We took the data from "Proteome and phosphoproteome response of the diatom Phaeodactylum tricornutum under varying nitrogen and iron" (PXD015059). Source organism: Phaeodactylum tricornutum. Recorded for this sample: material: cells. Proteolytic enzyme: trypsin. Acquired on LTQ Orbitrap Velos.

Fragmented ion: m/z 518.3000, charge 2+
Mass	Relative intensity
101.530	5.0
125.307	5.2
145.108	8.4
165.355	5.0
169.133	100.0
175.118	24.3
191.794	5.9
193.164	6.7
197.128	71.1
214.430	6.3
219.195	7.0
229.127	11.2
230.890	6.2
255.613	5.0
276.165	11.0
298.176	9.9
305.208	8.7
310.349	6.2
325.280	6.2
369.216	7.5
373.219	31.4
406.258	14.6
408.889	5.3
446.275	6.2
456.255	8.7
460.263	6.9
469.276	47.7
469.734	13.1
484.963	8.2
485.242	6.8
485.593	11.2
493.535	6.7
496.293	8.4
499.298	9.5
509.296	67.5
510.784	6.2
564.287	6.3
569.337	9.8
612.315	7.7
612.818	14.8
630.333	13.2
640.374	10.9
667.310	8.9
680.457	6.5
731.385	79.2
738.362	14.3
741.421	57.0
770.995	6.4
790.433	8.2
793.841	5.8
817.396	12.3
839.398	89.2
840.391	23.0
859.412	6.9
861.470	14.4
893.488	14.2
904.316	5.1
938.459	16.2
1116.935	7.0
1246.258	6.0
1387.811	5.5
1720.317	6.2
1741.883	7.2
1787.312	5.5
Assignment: [iTRAQ8plex]-TMGPVAR [90%]
PTMs: an iTRAQ 8-plex tag on the N-terminus; Chemical formula: C37[13C]7H78N13[15N]O12S; Calculated mass: 1034.5850 Da; Matched intensity: 16%; Bonds covered: 4 of 6; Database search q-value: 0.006; Source protein: BiP (Q41074); Position in protein: 340-346; Residues whose order the peaks leave open: G3-V5
Annotation:
175.12: y1
229.13: y2-NH3
305.21: cleaved tag
406.26: b1
499.30: y5
509.30: parent-H2O++
630.33: y6
790.43: b5
861.47: b6